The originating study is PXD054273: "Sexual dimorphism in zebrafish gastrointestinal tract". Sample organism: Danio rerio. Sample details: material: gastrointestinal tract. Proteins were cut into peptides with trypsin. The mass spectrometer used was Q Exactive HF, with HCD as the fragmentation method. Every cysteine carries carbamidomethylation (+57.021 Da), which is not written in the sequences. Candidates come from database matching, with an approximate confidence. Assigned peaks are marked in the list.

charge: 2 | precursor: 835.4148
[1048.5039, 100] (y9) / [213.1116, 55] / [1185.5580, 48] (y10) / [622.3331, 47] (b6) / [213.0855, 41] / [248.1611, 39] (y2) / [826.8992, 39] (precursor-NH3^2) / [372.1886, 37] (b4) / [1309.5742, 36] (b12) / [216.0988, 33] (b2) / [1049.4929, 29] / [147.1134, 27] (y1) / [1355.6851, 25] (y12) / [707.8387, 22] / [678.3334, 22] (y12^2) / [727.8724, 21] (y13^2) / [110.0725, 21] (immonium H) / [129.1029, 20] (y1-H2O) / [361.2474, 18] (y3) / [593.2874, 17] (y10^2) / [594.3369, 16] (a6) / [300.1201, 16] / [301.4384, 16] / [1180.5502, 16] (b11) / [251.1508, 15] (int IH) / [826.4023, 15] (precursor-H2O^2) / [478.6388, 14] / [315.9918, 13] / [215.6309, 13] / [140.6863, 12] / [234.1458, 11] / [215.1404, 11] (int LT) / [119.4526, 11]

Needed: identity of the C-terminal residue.
Residue: lysine (K).

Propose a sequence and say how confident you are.
NTVGIHPTCAEELTK [confident]

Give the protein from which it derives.
thioredoxin-disulfide reductase (NADPH) (txnrd2.2, A0AB13A3F5), residues 485 to 499.